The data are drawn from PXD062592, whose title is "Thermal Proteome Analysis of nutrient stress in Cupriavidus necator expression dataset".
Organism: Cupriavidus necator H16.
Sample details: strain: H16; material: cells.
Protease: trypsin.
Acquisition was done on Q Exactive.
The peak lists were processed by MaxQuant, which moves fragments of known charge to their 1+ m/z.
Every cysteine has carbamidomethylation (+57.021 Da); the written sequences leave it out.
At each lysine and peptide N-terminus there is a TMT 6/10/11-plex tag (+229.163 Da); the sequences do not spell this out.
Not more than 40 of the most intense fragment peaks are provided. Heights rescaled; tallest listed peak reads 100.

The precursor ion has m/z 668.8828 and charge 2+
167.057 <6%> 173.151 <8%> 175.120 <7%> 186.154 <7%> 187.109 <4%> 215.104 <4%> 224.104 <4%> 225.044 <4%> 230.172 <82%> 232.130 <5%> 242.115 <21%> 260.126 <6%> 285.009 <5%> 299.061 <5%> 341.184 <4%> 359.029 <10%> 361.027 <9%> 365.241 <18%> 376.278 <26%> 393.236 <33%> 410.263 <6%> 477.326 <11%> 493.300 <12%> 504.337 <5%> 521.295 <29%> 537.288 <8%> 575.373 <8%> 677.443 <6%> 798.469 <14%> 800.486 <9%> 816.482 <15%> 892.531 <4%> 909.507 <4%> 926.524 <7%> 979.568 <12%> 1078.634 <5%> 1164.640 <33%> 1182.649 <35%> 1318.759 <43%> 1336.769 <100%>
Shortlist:
* YQP(ox)QAQK [favoured, 75%]
Precursor neutral mass: 1335.751 Da
What each peak is: 230.172 tag ion; 365.241 a1; 376.278 y1; 393.236 b1; 493.300 a2; 504.337 y2; 521.295 b2; 575.373 y3; 816.482 y5; 1336.769 precursor